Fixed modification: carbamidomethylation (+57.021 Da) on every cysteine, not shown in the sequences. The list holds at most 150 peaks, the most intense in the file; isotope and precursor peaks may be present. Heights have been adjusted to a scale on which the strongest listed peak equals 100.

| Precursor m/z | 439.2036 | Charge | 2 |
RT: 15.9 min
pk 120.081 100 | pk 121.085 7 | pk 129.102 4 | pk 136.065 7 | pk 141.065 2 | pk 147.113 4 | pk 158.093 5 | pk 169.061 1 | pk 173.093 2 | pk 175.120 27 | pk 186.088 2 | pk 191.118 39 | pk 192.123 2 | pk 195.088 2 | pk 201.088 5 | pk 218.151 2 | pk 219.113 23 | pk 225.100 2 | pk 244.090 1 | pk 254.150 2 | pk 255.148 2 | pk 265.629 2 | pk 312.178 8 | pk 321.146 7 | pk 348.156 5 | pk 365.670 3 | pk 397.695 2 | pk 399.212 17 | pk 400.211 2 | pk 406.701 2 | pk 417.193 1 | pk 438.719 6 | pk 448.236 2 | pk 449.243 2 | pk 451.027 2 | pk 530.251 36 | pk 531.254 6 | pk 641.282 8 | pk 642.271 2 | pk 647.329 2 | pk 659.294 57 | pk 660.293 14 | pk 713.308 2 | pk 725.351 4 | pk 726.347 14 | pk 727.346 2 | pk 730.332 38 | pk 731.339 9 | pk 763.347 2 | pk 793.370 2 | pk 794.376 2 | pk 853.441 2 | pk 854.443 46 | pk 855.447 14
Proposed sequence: FAEMSHR
ID confidence: secure
Alternative assignments: -
Chemical formula: C37H56N12O11S | Calculated mass: 876.3912 Da | Precursor mass error: +1.6 ppm | Share of listed intensity explained: 76% | Bonds covered: 6 of 6 | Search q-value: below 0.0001 | Protein match: Mth938-like domain-containing protein (BruAb1_0904, Q57DL5) | Location: 28-34 | Organism: Brucella abortus | Precursor neutral mass: 876.393 Da
Fragment annotation: 175.120 -> y1, 312.178 -> y2, 399.212 -> y3, 530.251 -> y4, 265.629 -> y4++, 659.294 -> y5, 730.332 -> y6, 365.670 -> y6++, 219.113 -> b2, 348.156 -> b3, 158.093 -> y1-NH3, 641.282 -> y5-H2O, 642.271 -> y5-NH3, 321.146 -> y5-H2O++, 713.308 -> y6-NH3, 191.118 -> a2, 173.093 -> int. AE-CO, 201.088 -> int. AE, 225.100 -> int. SH, 120.081 -> imm. F, 121.085 -> imm. F M+1, 192.123 -> a2 M+1, 400.211 -> y3 M+1, 531.254 -> y4 M+1, 660.293 -> y5 M+1, 731.339 -> y6 M+1

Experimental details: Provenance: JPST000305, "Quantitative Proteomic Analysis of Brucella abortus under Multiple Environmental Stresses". Sample: Brucella abortus. Sample details: strain: 104-M; material: cells. Digestion enzyme: trypsin. Instrument for these spectra: Q Exactive.